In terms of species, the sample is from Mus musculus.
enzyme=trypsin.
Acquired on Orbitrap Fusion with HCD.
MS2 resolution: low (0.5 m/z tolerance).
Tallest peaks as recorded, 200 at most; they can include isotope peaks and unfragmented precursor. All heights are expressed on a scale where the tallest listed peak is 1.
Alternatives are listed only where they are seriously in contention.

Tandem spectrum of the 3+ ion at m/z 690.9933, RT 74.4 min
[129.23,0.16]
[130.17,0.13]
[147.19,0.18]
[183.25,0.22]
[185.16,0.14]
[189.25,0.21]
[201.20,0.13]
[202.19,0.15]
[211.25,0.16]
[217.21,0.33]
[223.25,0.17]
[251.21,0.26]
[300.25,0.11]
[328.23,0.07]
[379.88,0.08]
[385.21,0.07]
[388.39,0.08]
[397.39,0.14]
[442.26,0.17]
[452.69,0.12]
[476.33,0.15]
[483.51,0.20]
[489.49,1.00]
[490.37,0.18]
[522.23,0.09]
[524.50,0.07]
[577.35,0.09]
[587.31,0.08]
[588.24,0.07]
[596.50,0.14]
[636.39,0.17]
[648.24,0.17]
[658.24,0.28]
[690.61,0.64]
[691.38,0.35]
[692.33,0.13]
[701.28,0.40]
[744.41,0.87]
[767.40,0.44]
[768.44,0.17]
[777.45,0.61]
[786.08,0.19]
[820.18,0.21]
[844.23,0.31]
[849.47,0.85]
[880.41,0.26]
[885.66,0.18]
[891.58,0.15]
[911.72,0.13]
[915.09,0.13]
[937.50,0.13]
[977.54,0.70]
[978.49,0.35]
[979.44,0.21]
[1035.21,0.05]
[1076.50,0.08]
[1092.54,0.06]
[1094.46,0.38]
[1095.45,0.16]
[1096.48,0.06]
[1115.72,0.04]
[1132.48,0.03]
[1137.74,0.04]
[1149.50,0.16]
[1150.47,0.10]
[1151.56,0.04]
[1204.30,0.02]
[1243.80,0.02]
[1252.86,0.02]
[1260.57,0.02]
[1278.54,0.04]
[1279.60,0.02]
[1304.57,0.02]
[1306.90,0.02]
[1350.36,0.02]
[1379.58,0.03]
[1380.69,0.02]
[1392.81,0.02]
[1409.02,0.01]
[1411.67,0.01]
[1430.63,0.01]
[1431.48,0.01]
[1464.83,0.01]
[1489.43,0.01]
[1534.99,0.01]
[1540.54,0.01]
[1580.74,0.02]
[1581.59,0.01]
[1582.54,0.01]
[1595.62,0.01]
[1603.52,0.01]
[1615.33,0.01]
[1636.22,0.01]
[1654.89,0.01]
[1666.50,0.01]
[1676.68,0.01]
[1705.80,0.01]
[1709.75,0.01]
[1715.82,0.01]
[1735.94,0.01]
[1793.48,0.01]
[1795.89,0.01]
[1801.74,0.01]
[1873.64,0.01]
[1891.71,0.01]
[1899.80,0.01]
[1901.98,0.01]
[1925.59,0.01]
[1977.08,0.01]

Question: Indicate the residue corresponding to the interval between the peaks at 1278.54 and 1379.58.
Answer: The residue mass of threonine (T) is 101.05, which matches the gap of 101.04.

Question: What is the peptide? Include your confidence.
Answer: HIPQTDTEGDPLMNMLMK (prob. 99%)

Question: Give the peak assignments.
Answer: [(147.19, "y1"), (522.23, "y4"), (636.39, "y5"), (767.40, "y6"), (880.41, "y7"), (977.54, "y8"), (489.49, "y8^2"), (1092.54, "y9"), (1149.50, "y10"), (1278.54, "y11"), (1379.58, "y12"), (251.21, "b2"), (476.33, "b4"), (577.35, "b5"), (397.39, "b7^2"), (1094.46, "b10"), (596.50, "b11^2"), (1304.57, "b12"), (129.23, "y1-18"), (1132.48, "y10-17"), (388.39, "b7-18^2"), (1076.50, "b10-18"), (587.31, "b11-18^2"), (223.25, "a2"), (768.44, "y6 M+1"), (978.49, "y8 M+1"), (1095.45, "b10 M+1"), (1150.47, "y10 M+1"), (1279.60, "y11 M+1"), (1380.69, "y12 M+1")]

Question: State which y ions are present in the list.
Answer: y1, y4, y5, y6, y7, y8, y9, y10, y11 and y12.

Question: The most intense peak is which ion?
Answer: You are looking at y8^2 at m/z 489.49, which corresponds to the last 8 residues (PLMNMLMK), charge 2+.

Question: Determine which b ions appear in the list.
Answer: b2, b4, b5, b7, b10, b11 and b12.